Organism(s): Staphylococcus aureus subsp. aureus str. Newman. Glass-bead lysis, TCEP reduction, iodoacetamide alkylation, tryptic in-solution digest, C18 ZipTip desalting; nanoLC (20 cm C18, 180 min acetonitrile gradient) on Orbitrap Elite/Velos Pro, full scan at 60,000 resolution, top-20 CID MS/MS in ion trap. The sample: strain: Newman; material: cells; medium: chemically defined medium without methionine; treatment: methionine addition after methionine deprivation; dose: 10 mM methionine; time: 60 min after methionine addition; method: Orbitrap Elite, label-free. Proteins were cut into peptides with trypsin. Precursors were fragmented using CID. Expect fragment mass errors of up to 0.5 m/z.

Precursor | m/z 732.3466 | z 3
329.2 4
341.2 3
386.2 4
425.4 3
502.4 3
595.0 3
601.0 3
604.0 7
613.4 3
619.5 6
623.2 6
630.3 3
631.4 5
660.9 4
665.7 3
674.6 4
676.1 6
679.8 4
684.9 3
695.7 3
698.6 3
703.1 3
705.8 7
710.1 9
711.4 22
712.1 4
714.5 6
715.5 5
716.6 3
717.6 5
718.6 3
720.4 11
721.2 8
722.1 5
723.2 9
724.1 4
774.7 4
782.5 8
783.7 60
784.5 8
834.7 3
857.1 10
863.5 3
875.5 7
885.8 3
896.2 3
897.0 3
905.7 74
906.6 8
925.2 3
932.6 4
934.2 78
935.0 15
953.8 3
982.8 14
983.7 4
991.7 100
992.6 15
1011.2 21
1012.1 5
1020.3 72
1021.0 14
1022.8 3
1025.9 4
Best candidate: (+57.02)-VGDGPFPTELFDEDGHHIR, 75%; alternatively other, 25%
Assignments: [(991.7, "y17++"), (934.2, "y16++"), (905.7, "y15++"), (1020.3, "y18++"), (783.7, "y13++"), (1011.2, "b18++ or y18-H2O++"), (982.8, "y17-H2O++ or y17-NH3++"), (857.1, "y14++"), (619.5, "y5"), (386.2, "b4"), (329.2, "b3"), (425.4, "y3"), (630.3, "b6"), (863.5, "y7")]